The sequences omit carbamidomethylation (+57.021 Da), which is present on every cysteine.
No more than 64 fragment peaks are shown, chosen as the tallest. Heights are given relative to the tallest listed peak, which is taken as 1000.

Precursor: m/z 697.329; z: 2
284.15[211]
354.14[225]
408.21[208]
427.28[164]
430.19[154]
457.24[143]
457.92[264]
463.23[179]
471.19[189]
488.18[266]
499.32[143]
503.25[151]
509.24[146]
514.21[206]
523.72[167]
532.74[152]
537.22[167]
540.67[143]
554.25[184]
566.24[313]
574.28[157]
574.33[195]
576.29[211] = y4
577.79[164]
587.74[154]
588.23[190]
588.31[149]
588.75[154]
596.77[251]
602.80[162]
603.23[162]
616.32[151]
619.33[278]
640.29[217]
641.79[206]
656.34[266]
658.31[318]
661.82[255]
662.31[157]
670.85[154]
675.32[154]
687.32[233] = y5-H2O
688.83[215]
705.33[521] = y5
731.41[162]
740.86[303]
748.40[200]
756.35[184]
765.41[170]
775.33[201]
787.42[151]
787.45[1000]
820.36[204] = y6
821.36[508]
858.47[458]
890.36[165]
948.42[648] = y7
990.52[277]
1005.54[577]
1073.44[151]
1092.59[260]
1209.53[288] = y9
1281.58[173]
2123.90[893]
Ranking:
1. LAFNQDENWTR, probable, 90%
Modified residues: none
Theoretical neutral mass: 1392.6422 Da
Intensity explained: 13%
Bond coverage: 5 of 10
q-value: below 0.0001
Protein: Vacuolar protein sorting-associated protein atg6 (atg6, P87117)
Protein positions: 429-439
Species: Schizosaccharomyces pombe
Observed mass: 1392.643 Da

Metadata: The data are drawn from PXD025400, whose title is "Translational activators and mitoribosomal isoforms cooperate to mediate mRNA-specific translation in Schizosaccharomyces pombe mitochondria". Taxon: Schizosaccharomyces pombe 927. Sample details: material: mitochondria; extract: anti-cMyc immunoprecipitate. The digestion used trypsin. Acquisition instrument: timsTOF Pro.